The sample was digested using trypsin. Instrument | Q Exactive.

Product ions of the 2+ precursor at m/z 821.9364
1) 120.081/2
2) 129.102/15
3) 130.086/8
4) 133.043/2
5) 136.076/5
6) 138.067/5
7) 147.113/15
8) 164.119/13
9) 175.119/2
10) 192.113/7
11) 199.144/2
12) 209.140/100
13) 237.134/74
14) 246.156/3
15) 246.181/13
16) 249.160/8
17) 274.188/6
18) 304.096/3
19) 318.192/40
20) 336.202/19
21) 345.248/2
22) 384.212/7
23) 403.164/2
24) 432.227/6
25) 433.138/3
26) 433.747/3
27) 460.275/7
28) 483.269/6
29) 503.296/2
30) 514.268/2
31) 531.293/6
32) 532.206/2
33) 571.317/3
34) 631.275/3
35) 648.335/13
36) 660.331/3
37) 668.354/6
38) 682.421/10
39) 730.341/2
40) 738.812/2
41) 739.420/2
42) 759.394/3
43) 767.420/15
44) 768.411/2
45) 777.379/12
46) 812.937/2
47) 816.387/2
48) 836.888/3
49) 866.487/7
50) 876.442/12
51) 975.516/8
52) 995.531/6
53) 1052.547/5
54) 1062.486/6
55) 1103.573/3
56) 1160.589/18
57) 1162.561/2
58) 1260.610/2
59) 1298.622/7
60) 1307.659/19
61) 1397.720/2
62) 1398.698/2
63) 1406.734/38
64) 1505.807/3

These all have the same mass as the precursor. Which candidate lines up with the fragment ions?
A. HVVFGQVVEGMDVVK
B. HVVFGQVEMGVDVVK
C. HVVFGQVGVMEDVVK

A, HVVFGQVVEGMDVVK. In terms of matched b and y ions, the counts are 24 for A, 18 for B and 18 for C.

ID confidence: confident, 99%
Fragment annotation:
imm. F: 120.08
y1-H2O: 129.10
y1-NH3: 130.09
y1: 147.11
internal VV: 199.14
a2: 209.14
b2: 237.13
y2: 246.18
internal GMD: 304.10
b3-H2O: 318.19
b3: 336.20
y3: 345.25
b7++: 384.21
internal GMDV: 403.16
internal EGMD: 433.14
b8++: 433.75
y4: 460.28
b4: 483.27
y6: 648.34
b6: 668.35
a7: 739.42
b7: 767.42
y7: 777.38
parent-H2O++: 812.94
b8: 866.49
y8: 876.44
y9: 975.52
b9: 995.53
b10: 1052.55
y10: 1103.57
y11: 1160.59
b12: 1298.62
y12: 1307.66
y13: 1406.73
y14: 1505.81